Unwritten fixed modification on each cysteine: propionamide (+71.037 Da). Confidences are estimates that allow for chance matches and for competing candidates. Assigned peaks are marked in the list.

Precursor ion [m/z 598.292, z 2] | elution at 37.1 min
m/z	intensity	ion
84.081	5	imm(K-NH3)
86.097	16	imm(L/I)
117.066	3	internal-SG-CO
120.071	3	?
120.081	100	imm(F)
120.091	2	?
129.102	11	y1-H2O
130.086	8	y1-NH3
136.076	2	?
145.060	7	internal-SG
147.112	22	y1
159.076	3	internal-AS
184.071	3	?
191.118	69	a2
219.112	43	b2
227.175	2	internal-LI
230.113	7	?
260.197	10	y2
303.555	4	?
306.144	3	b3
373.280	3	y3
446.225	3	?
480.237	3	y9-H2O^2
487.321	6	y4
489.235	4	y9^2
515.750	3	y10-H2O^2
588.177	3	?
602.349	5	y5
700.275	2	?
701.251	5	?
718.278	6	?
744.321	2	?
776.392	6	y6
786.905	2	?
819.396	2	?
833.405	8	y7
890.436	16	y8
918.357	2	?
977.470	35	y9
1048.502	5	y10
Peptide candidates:
1. FASGGCDNLIK, 0.99
Modified residues: only the fixed ones; Elemental formula: C51H82N14O17S; Matched intensity: 89%; Cleavages seen: 10 of 10; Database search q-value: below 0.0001; Protein: Protein SEC13 homolog (SEC13, Q3ZCC9); Protein's organism: Bos taurus; Precursor neutral mass: 1194.569 Da

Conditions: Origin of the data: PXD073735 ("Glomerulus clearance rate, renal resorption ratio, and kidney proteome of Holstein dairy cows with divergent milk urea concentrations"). The sample was taken from Bos taurus. Sample conditions: strain: German Holstein; material: kidney cortex and medulla; medium: total mixed ration, 15% crude protein. Protease: trypsin. Analysis was carried out on Q Exactive HF.